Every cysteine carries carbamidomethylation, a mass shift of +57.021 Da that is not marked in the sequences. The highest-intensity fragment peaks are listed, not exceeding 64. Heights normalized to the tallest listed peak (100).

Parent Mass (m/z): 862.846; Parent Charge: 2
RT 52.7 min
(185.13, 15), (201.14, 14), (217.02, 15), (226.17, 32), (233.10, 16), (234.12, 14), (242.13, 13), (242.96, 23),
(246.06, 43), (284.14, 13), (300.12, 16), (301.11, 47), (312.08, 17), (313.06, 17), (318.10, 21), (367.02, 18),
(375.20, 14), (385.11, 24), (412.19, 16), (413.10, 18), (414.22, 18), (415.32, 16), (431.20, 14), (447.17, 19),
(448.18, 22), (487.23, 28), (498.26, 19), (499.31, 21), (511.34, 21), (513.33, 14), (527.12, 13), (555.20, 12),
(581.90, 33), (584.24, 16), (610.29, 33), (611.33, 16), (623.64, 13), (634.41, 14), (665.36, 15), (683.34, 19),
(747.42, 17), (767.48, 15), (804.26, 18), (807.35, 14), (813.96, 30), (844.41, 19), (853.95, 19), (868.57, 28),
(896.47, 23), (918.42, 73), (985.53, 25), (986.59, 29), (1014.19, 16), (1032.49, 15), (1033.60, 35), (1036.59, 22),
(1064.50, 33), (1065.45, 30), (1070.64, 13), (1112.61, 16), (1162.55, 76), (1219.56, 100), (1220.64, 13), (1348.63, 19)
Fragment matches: y1 at 185.13, y2 at 242.13, y4 at 487.23, y6 at 747.42, y7 at 804.26, y8++ at 431.20, y9 at 918.42, y10 at 1065.45, y11 at 1162.55, y11++ at 581.90, y12 at 1219.56, y12++ at 610.29, y13 at 1348.63, b3 at 246.06, b8 at 807.35, parent-H2O++ at 853.95, y12 isotope at 1220.64
Peptide call: MGGMEGPFGGGMENMGR(+10) (very strong, 99%)
Chemical formula: C62[13C]6H107N17[15N]4O23S4
Backbone bonds with an ion: 12 of 16
Protein: Heterogeneous nuclear ribonucleoprotein M (HNRNPM, P52272)
Position in protein: 346-362
Stretches of unproven order: M1-G3, M12-E13, N14-M15

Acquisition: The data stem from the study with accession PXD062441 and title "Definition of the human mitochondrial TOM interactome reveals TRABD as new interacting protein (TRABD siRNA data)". Sample species: Homo sapiens. Sample details: strain: HEK293 Flp-In T-REx; material: whole cell lysate; medium: SILAC DMEM high glucose with 10% dialyzed FBS; time: 72 h after siRNA transfection; silac mix: TRABD siRNA versus non-targeting siRNA. Proteolysis was carried out with trypsin. Tandem mass spectra were obtained on Orbitrap Ascend by means of HCD fragmentation. The fragment scans are low resolution (about ±0.5 m/z).